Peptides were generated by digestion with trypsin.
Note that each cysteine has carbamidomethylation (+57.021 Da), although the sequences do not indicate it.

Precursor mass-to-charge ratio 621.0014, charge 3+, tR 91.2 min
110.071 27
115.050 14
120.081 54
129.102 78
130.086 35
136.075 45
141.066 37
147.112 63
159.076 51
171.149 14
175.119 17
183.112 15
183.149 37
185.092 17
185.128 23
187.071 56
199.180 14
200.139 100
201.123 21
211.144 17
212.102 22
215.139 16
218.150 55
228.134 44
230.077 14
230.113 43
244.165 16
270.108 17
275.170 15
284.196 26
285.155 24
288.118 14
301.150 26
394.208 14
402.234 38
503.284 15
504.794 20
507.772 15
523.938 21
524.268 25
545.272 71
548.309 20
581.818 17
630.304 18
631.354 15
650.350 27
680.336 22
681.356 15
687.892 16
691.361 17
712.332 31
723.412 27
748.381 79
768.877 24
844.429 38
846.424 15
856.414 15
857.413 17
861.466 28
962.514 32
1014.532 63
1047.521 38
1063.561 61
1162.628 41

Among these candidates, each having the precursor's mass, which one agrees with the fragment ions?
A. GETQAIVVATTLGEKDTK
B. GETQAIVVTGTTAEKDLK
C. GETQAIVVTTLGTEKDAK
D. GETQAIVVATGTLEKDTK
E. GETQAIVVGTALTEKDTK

Answer: C
Looking at matched b and y ions, we get 9 for A, 10 for B, 14 for C, 9 for D and 9 for E.

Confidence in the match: 99%
Identified fragments:
y_1: 147.112
y_2: 218.150
y_6: 691.361
y_7: 748.381
y_8: 861.466
y_9: 962.514
y_10: 1063.561
y_11: 1162.628
y_11++: 581.818
y_12++: 631.354
y_13++: 687.892
y_14++: 723.412
b_2: 187.071
b_3: 288.118
y_1-H2O: 129.102
y_1-NH3: 130.086
y_2-H2O: 200.139
y_2-NH3: 201.123
b_3-H2O: 270.108
b_7-H2O: 681.356
a_2: 159.076
int. AIV: 284.196
int. TQA: 301.150
Probable second peptide in the scan: NIGIFAHVDAGK [z=2] - b_2 228.134, y_3 275.170, b_3 285.155, y_8 844.429, y_10 1014.532